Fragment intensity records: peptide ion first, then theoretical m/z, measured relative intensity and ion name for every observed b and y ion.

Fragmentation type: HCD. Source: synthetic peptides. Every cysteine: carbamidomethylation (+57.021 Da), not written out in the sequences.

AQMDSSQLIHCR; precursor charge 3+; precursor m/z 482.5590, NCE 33
175.119/1537(y1)  200.103/6553(b2)  236.608/927(y3^2)  293.150/383(y4^2)  335.150/3694(y2)  349.692/402(y5^2)  413.721/506(y6^2)  457.237/1714(y7^2)
472.209/10000(y3)  500.753/3176(y8^2)  558.267/3232(y9^2)  585.293/6826(y4)  623.787/3413(y10^2)  687.816/45(y11^2)  698.377/4536(y5)  826.435/1560(y6)
913.467/1332(y7)  1000.499/1127(y8)  1115.526/978(y9)

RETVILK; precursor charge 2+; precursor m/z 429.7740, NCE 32
147.113/6289(y1)  260.197/2595(y2)  286.151/96(b2)  387.199/695(b3)  486.267/6279(b4)  599.351/10000(b5)  712.435/3008(b6)

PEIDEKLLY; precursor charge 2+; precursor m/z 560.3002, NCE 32
182.081/2756(y1)  227.103/10000(b2)  295.165/2683(y2)  340.187/1849(b3)  356.679/252(b6^2)  408.249/159(y3)  413.221/2434(b7^2)  447.253/356(y7^2)
455.214/2097(b4)  469.763/1667(b8^2)  536.344/709(y4)  584.256/2096(b5)  665.387/870(y5)  712.351/1954(b6)  780.414/1298(y6)  825.435/3657(b7)
893.498/1809(y7)  938.519/755(b8)  1022.540/1003(y8)

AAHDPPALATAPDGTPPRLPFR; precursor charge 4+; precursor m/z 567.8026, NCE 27
175.119/245(y1)  280.140/103(b3)  330.659/170(b7^2)  387.201/618(b8^2)  395.167/284(b4)  418.231/1978(y11^3)  422.719/656(b9^2)  441.769/171(y7^2)
441.910/254(y12^3)  473.243/426(b10^2)  492.220/119(b5)  520.804/1545(y9^2)  578.317/459(y10^2)  589.273/96(b6)  626.844/10000(y11^2)  660.310/1571(b7)
662.362/1316(y12^2)  712.886/1870(y13^2)  748.404/778(y14^2)  773.394/954(b8)  804.946/139(y15^2)  844.431/533(b9)  1016.516/183(b11)

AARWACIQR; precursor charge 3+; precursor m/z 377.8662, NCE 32
143.081/919(b2)  175.119/10000(y1)  278.653/576(b5^2)  288.650/225(y4^2)  299.183/4126(b3)  303.178/8789(y2)  416.262/8447(y3)  485.262/5054(b4)
495.259/3501(y7^2)  530.777/6914(y8^2)  556.299/4790(b5)  576.292/5649(y4)  647.329/1859(y5)  716.330/1768(b6)  833.409/1265(y6)

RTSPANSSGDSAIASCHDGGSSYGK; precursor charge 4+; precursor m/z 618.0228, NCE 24
147.113/94(y1)  204.134/311(y2)  221.624/1329(b4^2)  257.143/757(b5^2)  258.156/293(b2)  314.164/1394(b6^2)  345.188/1667(b3)  357.680/2622(b7^2)
367.198/117(y3)  401.196/173(b8^2)  446.863/261(y13^3)  454.199/202(y9^2)  454.230/101(y4)  487.220/340(b10^2)  499.553/209(y15^3)  513.278/4553(b5)
530.736/1044(b11^2)  534.214/454(y10^2)  566.255/367(b12^2)  577.730/2284(y11^2)  585.913/301(y18^3)  613.249/6758(y12^2)  614.923/585(y19^3)  622.797/135(b13^2)
627.321/4543(b6)  652.938/305(y20^3)  655.305/540(y7)  658.315/159(b14^2)  669.791/7109(y13^2)  705.309/3552(y14^2)  708.968/197(y22^3)  714.353/1608(b7)
748.825/4226(y15^2)  770.332/388(y8)  801.385/673(b8)  806.339/3154(y16^2)  834.850/10000(y17^2)  858.406/432(b9)  878.366/4502(y18^2)  907.390/302(y9)
921.882/2581(y19^2)  973.433/399(b10)  978.903/592(y20^2)  1014.422/96(y21^2)  1060.465/145(b11)  1067.421/121(y10)  1131.503/657(b12)  1154.453/421(y11)
1225.490/504(y12)  1338.574/113(y13)

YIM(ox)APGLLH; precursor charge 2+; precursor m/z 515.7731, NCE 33
156.077/8213(y1)  268.663/383(y5^2)  269.161/3040(y2)  277.155/2798(b2)  377.699/478(y7^2)  382.245/681(y3)  424.190/2605(b3)  434.241/806(y8^2)
439.266/895(y4)  495.227/298(b4)  536.319/10000(y5)  607.356/3789(y6)  649.301/89(b6)  754.392/5840(y7)  762.385/165(b7)  867.476/362(y8)

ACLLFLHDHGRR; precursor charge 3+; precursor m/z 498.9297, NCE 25
175.119/242(y1)  232.075/2502(b2)  263.154/698(y4^2)  320.667/110(y5^2)  345.159/837(b3)  389.197/357(y6^2)  445.739/610(y7^2)  458.243/167(b4)
519.273/2898(y8^2)  525.300/893(y4)  575.815/5801(y9^2)  605.312/47(b5)  632.357/10000(y10^2)  640.327/48(y5)  660.835/46(b11^2)  712.372/1075(y11^2)
855.455/31(b7)  970.482/153(b8)

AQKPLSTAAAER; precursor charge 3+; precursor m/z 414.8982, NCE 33
175.119/3806(y1)  188.103/143(y3^2)  200.103/2198(b2)  213.129/22(b4^2)  223.622/268(y4^2)  259.140/158(y5^2)  269.671/55(b5^2)  304.162/1357(y2)
309.664/64(y6^2)  313.187/142(b6^2)  328.198/221(b3)  363.711/105(b7^2)  375.199/5532(y3)  399.229/388(b8^2)  425.251/293(b4)  446.236/10000(y4)
458.248/447(y9^2)  470.267/172(b10^2)  517.273/5806(y5)  522.296/630(y10^2)  538.335/501(b5)  618.321/1584(y6)  625.367/296(b6)  705.353/1332(y7)
726.414/256(b7)  797.452/92(b8)  818.437/438(y8)  915.489/1209(y9)

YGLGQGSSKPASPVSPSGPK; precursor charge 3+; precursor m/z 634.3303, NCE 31
147.113/657(y1)  221.092/4119(b2)  244.166/1279(y2)  301.187/426(y3)  334.176/1224(b3)  384.716/2517(y8^2)  391.198/716(b4)  428.232/518(y9^2)
485.272/1581(y5)  512.277/1478(y11^2)  519.256/720(b5)  572.304/2457(y6)  576.325/462(y12^2)  671.372/1010(y7)  691.867/4849(y15^2)  750.342/313(b8)
755.897/1700(y16^2)  768.425/4448(y8)  784.407/10000(y17^2)  840.949/1705(y18^2)  855.457/1917(y9)  869.460/3770(y19^2)  878.437/415(b9)  926.494/801(y10)
1023.547/5693(y11)

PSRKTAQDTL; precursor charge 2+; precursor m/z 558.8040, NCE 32
132.102/896(y1)  185.092/771(b2)  233.150/3374(y2)  341.193/1433(b3)  385.219/4810(b7^2)  442.733/10000(b8^2)  469.288/1025(b4)  493.257/9790(b9^2)
570.336/941(b5)  641.373/2974(b6)  769.432/4380(b7)  884.458/6201(b8)  985.506/948(b9)

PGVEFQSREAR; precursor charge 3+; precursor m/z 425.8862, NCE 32
155.081/1042(b2)  175.119/634(y1)  246.156/1097(y2)  254.150/220(b3)  266.154/39(y4^2)  309.670/56(y5^2)  373.699/96(y6^2)  375.199/149(y3)
383.193/162(b4)  447.233/1184(y7^2)  451.230/48(b8^2)  511.754/1616(y8^2)  515.751/59(b9^2)  561.289/1891(y9^2)  589.799/10000(y10^2)  746.390/38(y6)
1022.501/81(y8)